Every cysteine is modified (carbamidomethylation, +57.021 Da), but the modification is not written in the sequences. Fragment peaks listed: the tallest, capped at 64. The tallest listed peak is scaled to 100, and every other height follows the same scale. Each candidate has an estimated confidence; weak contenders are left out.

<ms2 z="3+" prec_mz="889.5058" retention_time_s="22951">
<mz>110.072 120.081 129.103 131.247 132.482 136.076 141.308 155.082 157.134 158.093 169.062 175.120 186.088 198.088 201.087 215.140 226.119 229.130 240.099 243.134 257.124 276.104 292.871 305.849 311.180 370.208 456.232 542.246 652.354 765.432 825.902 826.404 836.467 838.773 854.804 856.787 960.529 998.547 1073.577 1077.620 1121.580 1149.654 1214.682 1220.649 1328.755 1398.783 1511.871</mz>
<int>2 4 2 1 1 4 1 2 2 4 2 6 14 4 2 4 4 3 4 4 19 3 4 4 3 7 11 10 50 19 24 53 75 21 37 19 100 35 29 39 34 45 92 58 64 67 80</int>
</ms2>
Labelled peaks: imm(H) at 110.072 | a2 at 158.093 | b2-NH3 at 169.062 | y1 at 175.120 | b2 at 186.088 | int(IE-CO) at 215.140 | a3 at 229.130 | b3-NH3 at 240.099 | int(IE) at 243.134 | b3 at 257.124 | b4 at 370.208 | y4 at 456.232 | y6 at 652.354 | y7 at 765.432 | y8 at 836.467 | y10 at 1077.620 | y11 at 1214.682 | y13 at 1398.783 | y14 at 1511.871
Potential peptides:
* NAAIEETSLLLLALHQLALPVHSGR | 99%
Calculated mass: 2665.4915 Da; Cleavages seen: 12 of 24; Taxon: Toxoplasma gondii; Measured neutral mass: 2665.496 Da

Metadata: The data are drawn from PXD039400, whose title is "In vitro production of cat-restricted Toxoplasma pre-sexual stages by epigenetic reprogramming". Organisms in this study: Homo sapiens and Toxoplasma gondii RH. Sample details: strain: RH AP2XII-1 mAID / AP2XI-2 mAID; material: infected human foreskin fibroblast cells; genotype: AP2XII-1 and AP2XI-2 conditional double knockdown (auxin-inducible degron); treatment: indole-3-acetic acid (AP2 depletion); time: 48 h; medium: DMEM with 10% fetal bovine serum. Proteins were subjected to digestion with trypsin. Instrument | Q Exactive HF.